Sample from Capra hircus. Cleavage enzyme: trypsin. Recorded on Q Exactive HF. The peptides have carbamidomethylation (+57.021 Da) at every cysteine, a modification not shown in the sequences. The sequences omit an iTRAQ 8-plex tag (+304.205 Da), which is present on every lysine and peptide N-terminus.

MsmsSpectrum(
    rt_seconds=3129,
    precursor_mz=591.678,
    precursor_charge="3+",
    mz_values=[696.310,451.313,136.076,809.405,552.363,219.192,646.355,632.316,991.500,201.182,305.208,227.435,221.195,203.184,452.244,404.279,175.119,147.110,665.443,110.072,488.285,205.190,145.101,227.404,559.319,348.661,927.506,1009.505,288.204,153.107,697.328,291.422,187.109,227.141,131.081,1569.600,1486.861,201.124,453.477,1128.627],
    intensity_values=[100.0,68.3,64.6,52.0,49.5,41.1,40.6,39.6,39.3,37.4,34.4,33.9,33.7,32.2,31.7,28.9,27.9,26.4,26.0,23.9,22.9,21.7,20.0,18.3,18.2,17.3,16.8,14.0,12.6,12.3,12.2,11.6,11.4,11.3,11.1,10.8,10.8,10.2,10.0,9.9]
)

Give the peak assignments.
451.313 y1; 552.363 y2; 665.443 y3; 452.244 b1; 696.310 b3; 809.405 b4; 1009.505 b6; 632.316 b3-CH4SO; 991.500 b6-H2O; 305.208 whole tag

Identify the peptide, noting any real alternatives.
M[+15.9949]EDILSVLTK (99%)

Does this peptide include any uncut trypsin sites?
No site was missed.